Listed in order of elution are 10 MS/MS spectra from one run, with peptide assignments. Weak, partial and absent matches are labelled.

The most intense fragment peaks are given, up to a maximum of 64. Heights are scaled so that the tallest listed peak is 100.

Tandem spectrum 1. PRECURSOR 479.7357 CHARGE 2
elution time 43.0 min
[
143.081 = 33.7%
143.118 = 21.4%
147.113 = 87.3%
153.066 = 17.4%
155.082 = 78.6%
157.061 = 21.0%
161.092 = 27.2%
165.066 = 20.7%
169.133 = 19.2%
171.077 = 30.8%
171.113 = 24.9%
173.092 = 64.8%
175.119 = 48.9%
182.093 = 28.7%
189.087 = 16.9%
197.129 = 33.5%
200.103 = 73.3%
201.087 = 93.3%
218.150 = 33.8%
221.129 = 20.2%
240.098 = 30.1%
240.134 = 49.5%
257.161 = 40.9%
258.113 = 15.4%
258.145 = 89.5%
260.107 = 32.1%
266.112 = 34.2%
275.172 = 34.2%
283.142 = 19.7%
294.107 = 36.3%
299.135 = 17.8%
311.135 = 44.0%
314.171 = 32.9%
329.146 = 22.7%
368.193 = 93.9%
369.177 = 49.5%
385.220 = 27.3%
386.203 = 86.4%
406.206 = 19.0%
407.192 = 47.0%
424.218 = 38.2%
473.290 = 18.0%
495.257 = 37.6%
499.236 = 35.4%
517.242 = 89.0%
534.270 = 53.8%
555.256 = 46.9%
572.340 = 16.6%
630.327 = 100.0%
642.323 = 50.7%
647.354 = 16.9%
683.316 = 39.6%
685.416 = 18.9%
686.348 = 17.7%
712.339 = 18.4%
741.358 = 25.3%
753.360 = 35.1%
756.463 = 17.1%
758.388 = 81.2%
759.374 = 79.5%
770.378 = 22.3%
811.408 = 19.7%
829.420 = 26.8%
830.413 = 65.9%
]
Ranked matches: none found

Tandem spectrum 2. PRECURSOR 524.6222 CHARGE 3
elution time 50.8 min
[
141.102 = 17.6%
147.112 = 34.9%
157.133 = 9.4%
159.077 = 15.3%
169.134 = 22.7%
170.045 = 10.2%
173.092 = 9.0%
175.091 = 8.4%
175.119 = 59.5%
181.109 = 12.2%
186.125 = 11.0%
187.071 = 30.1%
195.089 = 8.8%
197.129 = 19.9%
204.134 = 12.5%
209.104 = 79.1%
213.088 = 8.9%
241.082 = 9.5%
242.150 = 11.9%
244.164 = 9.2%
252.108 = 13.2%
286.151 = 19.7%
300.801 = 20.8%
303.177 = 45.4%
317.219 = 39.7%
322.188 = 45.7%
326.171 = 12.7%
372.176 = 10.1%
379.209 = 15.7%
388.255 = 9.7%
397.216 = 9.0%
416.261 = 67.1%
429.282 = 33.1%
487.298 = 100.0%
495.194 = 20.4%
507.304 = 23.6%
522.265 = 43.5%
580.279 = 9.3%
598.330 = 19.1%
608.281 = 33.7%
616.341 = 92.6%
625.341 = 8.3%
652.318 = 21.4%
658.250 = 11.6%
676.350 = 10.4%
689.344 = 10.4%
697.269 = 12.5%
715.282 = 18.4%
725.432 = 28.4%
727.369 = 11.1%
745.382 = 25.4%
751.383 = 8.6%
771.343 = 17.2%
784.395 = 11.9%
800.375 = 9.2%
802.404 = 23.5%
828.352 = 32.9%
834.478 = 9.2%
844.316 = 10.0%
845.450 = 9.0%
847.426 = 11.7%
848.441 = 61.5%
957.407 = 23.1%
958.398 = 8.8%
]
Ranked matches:
  AHLAEPLDPAQPGKK (prob. 45%)
Fragment assignments: 147.112 [y1]; 181.109 [a2]; 209.104 [b2]; 322.188 [b3]; 429.282 [y4]; 522.265 [b5]; 725.432 [y7]; 847.426 [b8]

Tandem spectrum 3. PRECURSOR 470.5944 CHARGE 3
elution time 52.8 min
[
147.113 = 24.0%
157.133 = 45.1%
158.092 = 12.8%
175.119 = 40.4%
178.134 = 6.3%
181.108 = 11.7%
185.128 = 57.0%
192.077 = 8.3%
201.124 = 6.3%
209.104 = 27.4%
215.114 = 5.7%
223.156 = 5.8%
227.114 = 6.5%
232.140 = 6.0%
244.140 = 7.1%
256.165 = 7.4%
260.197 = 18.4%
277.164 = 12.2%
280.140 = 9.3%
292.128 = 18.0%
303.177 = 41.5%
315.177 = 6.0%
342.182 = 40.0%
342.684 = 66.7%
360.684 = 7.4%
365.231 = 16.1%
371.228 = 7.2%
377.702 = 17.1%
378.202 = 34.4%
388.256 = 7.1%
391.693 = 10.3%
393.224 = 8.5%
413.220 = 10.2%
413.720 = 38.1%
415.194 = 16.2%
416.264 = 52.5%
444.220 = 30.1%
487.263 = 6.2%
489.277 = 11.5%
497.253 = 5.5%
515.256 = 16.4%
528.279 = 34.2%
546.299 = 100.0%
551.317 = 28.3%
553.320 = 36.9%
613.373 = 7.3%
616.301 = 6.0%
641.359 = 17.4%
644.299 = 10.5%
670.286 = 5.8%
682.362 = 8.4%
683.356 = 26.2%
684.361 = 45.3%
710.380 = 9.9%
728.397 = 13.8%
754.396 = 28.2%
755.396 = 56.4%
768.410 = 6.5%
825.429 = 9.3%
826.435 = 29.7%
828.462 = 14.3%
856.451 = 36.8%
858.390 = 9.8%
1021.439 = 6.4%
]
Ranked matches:
  REELLSQHLAGR via the M+1 peak (prob. 99%)
Fragment assignments: 158.092 [y1-NH3]; 175.119 [y1]; 215.114 [y2-NH3]; 232.140 [y2]; 277.164 [y5(2+)]; 303.177 [y3]; 415.194 [b3]; 416.264 [y4]; 489.277 [y9-NH3(2+)]; 528.279 [b4]; 553.320 [y5]; 641.359 [b5]; 710.380 [b6-H2O]; 728.397 [b6]; 768.410 [y7]; 828.462 [a7]; 856.451 [b7]

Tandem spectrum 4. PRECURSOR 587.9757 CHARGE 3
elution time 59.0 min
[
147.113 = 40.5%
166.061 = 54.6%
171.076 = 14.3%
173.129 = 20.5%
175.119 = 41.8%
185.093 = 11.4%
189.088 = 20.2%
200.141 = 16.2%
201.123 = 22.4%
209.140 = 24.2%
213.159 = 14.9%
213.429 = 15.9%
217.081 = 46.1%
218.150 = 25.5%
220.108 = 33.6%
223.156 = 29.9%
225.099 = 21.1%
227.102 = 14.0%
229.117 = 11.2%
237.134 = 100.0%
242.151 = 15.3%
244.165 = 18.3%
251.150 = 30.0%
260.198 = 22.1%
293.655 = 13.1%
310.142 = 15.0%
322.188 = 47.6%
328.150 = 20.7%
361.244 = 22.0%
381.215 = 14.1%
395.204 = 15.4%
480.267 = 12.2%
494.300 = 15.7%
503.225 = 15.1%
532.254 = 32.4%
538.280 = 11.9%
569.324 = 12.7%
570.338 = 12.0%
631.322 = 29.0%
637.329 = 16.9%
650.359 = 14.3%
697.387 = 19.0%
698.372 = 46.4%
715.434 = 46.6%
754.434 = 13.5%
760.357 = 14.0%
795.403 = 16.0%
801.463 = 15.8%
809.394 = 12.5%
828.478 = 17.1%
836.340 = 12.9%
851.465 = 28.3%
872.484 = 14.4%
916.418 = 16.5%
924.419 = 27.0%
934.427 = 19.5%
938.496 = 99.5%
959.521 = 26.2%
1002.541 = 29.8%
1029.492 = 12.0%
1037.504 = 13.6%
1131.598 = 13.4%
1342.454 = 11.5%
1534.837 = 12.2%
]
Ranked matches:
  KM[+15.9949]QQVESSLQPETLK (prob. 99%)
Fragment assignments: 147.113 [y1]; 237.134 [y4-NH3(2+)]; 260.198 [y2]; 310.142 [internal PET-H2O]; 328.150 [internal PET]; 361.244 [y3]; 503.225 [internal M[+15.9949]QQV]; 532.254 [b4]; 569.324 [y5-H2O]; 631.322 [b5]; 697.387 [y6-H2O]; 698.372 [y6-NH3]; 760.357 [b6]; 828.478 [y7]; 916.418 [b8-H2O]; 934.427 [b8]; 1002.541 [y9]; 1029.492 [b9-H2O]; 1131.598 [y10]

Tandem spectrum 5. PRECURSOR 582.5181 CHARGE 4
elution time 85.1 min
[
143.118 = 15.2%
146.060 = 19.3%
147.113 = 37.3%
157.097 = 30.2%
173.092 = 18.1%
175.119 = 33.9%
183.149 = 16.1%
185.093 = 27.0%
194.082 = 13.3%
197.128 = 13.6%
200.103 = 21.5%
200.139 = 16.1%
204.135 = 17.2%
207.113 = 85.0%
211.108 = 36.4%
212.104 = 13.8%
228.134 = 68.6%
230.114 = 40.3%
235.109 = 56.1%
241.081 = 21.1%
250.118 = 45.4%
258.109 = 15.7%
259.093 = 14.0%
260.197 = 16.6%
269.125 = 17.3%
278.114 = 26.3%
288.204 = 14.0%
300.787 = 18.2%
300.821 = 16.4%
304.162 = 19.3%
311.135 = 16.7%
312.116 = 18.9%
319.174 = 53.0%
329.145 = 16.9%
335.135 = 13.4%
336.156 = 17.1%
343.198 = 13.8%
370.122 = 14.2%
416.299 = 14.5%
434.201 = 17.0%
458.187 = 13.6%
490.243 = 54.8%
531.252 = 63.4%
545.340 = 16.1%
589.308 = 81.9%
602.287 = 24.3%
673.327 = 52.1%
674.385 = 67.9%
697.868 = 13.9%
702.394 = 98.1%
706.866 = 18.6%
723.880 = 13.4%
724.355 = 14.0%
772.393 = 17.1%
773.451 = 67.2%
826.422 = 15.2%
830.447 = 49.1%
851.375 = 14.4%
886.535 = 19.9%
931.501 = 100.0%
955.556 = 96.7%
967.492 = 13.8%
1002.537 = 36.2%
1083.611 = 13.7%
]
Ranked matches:
  AH[+57.0215]HDLGYFYGSSYVAAPDGSR (prob. 15%)
  AHH[+57.0215]DLGYFYGSSYVAAPDGSR (prob. 15%)
  [+57.0215]-AHHDLGYFYGSSYVAAPDGSR (prob. 5%)
Same sequence; the site is what is uncertain.
Fragment assignments under the best match: 175.119 [y1]; 230.114 [b6(3+)]; 319.174 [y3]; 434.201 [y4]; 531.252 [y5]; 602.287 [y6]; 673.327 [y7]; 772.393 [y8]; 851.375 [b7]

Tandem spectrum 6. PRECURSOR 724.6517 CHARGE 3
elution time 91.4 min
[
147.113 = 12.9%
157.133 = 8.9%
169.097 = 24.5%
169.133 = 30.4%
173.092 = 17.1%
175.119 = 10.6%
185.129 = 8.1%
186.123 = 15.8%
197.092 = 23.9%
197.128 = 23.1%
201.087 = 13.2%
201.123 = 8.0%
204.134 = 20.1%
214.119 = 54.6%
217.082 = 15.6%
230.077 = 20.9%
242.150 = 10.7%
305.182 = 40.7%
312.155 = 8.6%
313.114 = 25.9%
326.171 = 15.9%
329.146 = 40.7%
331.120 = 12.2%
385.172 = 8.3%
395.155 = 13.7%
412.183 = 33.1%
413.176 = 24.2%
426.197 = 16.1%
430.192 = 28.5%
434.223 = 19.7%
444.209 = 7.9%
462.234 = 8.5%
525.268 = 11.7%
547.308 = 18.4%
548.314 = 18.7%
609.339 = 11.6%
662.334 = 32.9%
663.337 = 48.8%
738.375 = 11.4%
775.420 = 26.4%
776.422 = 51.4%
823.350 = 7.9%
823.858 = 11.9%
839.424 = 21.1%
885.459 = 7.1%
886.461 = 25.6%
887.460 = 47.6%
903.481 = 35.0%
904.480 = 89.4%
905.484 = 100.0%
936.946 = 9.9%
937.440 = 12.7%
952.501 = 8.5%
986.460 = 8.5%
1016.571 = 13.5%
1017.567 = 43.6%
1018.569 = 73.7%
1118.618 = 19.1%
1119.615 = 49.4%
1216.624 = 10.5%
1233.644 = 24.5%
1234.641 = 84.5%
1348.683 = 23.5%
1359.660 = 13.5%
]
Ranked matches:
  AEPVEPWSHVEGM[+15.9949]EDWEK via the M+1 peak (prob. 25%)
Fragment assignments: 147.113 [y1]; 173.092 [a2]; 201.087 [b2]; 462.234 [y3]; 823.350 [y13(2+)]; 823.858 [y13(2+) iso1]

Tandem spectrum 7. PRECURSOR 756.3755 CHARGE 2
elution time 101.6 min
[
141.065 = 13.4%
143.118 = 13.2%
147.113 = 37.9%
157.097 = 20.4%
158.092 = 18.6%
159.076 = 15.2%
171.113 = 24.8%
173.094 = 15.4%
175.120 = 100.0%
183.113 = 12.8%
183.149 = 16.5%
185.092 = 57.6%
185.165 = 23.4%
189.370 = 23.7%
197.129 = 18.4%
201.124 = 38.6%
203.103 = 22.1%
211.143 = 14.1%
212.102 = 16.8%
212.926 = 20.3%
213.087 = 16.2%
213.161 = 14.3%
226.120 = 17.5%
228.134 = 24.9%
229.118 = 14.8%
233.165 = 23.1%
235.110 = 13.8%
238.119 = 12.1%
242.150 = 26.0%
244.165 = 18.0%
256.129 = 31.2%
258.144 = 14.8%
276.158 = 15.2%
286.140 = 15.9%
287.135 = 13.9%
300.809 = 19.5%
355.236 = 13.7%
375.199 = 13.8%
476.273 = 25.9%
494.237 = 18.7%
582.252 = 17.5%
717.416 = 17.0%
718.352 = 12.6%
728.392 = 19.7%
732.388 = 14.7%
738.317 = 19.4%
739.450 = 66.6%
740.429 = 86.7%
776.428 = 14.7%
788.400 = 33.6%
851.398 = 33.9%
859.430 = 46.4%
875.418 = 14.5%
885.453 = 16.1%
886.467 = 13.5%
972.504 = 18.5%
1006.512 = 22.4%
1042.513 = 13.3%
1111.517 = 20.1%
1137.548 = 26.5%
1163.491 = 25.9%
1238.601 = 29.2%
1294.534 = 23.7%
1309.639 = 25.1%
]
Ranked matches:
  TTATMW[+31.9898]ALQSIEK (prob. 85%)
Fragment assignments: 147.113 [y1]; 185.092 [b2-H2O]; 203.103 [b2]; 256.129 [b3-H2O]; 258.144 [y2-H2O]; 276.158 [y2]; 476.273 [y4]; 717.416 [y6]; 1006.512 [y8]; 1137.548 [y9]; 1238.601 [y10]; 1309.639 [y11]

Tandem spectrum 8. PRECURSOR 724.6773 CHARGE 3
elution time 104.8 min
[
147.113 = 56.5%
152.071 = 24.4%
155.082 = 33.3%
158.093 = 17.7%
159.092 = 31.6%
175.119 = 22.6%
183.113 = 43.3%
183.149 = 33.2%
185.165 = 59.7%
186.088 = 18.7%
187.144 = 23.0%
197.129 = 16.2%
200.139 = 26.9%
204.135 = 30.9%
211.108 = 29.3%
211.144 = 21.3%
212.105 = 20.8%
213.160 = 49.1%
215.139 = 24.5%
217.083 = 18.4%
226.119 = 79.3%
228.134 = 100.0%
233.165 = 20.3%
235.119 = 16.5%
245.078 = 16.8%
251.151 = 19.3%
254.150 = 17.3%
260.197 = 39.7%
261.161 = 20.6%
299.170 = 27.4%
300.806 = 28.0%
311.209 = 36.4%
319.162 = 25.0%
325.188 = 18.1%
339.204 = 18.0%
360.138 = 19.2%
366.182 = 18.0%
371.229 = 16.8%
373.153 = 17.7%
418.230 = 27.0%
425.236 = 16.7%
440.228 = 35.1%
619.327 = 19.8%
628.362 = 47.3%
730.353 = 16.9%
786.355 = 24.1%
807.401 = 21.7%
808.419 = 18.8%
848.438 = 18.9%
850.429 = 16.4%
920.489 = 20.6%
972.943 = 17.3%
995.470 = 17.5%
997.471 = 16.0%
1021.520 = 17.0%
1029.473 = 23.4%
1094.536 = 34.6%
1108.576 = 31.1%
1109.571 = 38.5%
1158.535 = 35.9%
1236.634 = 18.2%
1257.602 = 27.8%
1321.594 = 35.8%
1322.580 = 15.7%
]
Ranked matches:
  INAWDLHYYM[+15.9949]TQTEELK via the M+1 peak (prob. 99%)
Fragment assignments: 147.113 [y1]; 159.092 [immonium W]; 200.139 [a2]; 211.108 [b2-NH3]; 228.134 [b2]; 260.197 [y2]; 299.170 [b3]; 360.138 [internal TEE]; 371.229 [y3-H2O]; 373.153 [internal AWD]; 619.327 [y5]; 730.353 [y6-NH3]; 848.438 [y7]; 850.429 [b7]; 995.470 [y8]; 997.471 [y16-CH4SO(2+)]; 1029.473 [y16(2+)]; 1094.536 [y9-CH4SO]; 1158.535 [y9]; 1257.602 [y10-CH4SO]; 1321.594 [y10]

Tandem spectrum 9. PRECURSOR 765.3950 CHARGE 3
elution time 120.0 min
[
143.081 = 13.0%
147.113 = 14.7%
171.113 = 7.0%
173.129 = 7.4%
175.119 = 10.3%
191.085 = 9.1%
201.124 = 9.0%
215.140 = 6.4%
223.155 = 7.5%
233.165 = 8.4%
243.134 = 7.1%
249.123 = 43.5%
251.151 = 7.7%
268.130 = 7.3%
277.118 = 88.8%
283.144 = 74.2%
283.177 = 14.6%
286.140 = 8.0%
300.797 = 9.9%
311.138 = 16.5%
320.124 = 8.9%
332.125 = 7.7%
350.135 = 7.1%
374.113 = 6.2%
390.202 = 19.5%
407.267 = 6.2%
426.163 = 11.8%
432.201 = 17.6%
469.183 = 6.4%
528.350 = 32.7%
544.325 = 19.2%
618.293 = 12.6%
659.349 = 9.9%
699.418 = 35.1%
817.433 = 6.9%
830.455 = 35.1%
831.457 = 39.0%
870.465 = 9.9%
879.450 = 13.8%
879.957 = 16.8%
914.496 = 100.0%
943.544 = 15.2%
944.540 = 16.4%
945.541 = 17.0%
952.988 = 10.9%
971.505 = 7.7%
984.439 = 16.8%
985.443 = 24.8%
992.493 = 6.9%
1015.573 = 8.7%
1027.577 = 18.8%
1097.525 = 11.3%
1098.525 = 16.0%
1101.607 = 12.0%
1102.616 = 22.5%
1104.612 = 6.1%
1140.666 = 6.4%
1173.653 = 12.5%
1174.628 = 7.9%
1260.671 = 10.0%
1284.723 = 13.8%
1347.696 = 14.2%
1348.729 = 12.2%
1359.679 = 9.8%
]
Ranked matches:
  FEIFPTSISKDELQN[+0.9840]HFIK (prob. 90%)
Fragment assignments: 147.113 [y1]; 249.123 [a2]; 268.130 [internal PTS-H2O]; 277.118 [b2]; 286.140 [internal PTS]; 390.202 [b3]; 407.267 [y3]; 544.325 [y4]; 659.349 [y5]; 870.465 [y15-H2O(2+)]; 879.450 [y15(2+)]; 879.957 [y15(2+) iso1]; 952.988 [y16(2+)]; 1359.679 [y11]

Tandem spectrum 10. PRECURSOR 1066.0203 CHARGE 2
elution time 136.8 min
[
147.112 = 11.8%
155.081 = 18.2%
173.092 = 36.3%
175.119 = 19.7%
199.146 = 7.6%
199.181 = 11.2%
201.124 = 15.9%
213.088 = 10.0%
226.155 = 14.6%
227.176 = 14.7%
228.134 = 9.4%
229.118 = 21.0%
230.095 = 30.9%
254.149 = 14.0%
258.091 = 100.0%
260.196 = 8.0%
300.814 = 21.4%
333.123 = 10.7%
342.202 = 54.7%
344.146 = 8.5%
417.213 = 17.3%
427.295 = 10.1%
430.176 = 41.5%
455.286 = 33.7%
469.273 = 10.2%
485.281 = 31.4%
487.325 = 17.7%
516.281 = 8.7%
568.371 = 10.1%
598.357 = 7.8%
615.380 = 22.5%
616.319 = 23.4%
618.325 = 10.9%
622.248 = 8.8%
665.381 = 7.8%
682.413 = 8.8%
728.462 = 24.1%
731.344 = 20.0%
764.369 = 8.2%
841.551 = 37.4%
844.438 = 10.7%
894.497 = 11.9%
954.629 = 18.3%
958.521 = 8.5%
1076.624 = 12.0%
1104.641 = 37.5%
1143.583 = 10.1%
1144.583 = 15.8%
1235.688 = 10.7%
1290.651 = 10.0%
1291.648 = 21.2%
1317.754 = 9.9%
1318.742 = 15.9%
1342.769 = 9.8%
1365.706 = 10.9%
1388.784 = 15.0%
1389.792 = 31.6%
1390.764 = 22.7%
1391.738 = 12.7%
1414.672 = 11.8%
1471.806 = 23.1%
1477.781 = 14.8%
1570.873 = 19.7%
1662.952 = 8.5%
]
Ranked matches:
  VELLLNIDPDFFDGLPC[+57.0215]PG (prob. 90%)
Fragment assignments: 155.081 [y2-H2O]; 173.092 [y2]; 201.124 [a2]; 229.118 [b2]; 333.123 [y3]; 342.202 [b3]; 427.295 [a4]; 430.176 [y4]; 455.286 [b4]; 568.371 [b5]; 622.248 [internal PDFFD]; 665.381 [b6-NH3]; 682.413 [b6]

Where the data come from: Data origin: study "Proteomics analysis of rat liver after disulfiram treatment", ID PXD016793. The sample was obtained from Rattus norvegicus. The sample: strain: Sprague-Dawley; material: liver; treatment: none (standard diet alone); dose: 0 mg/kg body weight; medium: standard diet; time: 12 weeks. For digestion, trypsin was used. Recorded with HCD fragmentation (instrument: Q Exactive).